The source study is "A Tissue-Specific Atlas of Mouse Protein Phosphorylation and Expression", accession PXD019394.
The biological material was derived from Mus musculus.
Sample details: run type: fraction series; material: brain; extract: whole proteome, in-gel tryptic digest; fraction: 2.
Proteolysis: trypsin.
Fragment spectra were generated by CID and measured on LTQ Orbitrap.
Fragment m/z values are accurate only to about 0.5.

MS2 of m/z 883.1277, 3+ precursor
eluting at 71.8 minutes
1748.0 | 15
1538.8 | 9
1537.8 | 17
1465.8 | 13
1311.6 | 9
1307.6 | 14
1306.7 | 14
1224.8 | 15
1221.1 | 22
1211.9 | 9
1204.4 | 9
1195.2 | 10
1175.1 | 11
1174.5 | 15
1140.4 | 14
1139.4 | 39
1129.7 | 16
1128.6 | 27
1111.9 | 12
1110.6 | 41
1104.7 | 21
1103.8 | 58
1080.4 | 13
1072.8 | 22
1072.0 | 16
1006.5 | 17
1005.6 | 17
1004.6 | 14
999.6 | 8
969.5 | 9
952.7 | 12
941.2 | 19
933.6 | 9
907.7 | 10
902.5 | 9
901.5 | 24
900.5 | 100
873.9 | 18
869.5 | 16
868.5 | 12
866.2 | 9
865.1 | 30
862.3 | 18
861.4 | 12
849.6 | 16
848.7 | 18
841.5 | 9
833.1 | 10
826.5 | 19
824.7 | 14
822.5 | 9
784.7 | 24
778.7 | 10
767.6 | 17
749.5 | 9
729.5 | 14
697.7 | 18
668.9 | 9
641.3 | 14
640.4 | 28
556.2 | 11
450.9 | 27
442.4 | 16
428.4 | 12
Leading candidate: SLVAAPVEIAEC[+71.0371]GPEPIPYPDPALK (confidence 0.90)
Modified residues: propionamide on C12
Molecular formula: C121H191N27O37S
Calculated mass: 2646.3615 Da
Share of listed intensity explained: 48%
Bond coverage: 11 of 24
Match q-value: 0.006
Protein match: Neurobeachin (Nbea, Q9EPN1)
Organism: Mus musculus
Measured neutral mass: 2646.361 Da
Fragment annotation:
  428.4 y4
  442.4 b5
  450.9 y8(2+)
  640.4 y6
  641.3 y6 M+1
  668.9 y12(2+)
  697.7 y13(2+)
  749.5 b8-H2O
  767.6 b8
  784.7 y14(2+)
  900.5 y8
  901.5 y8 M+1
  933.6 b10-H2O
  941.2 y17(2+)
  1004.6 b19(2+)
  1005.6 y18(2+)
  1103.8 y20(2+)
  1110.6 y10 or b21(2+)
  1139.4 y21(2+)
  1311.6 b13
  1537.8 b15
  1538.8 b15 M+1
  1748.0 b17